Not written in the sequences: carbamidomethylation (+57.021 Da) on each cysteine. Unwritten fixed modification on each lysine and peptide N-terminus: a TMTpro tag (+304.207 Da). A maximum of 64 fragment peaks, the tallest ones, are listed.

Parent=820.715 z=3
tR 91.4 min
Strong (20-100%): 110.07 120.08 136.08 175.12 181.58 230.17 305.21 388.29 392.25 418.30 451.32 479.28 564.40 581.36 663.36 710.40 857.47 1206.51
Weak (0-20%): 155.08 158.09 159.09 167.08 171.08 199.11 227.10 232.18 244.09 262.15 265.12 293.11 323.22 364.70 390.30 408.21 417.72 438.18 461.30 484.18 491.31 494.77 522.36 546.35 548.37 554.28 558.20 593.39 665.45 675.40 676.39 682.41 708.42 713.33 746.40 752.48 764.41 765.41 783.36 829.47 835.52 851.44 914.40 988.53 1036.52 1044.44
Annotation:
175.12 → y1 +R
262.15 → y2 +S
783.36 → y7
914.40 → y8 +M
1206.51 → y10 +YE
392.25 → b1 +S
479.28 → b2 +S
663.36 → b4 +PS
764.41 → b5 +T
851.44 → b6 +S
1036.52 → b8 +GQ
158.09 → y1-NH3
746.40 → b5-H2O
120.08 → imm(F)
136.08 → imm(Y)
305.21 → whole tag
Best hit: SSPSTSGQAFYEMASFSESR [99%]
Calculated monoisotopic mass: 2459.1236 Da; Explained intensity: 30%; Bonds covered: 11 of 19; Protein match: 1-phosphatidylinositol 4,5-bisphosphate phosphodiesterase delta-1 (Plcd1, Q8R3B1); Location: 508-527; Protein's organism: Mus musculus; Neutral mass: 2459.123 Da

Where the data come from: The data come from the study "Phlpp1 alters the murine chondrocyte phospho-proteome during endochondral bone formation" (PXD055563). The sample comes from Mus musculus. Proteolytic enzyme: trypsin. Acquisition instrument: Orbitrap Fusion Lumos.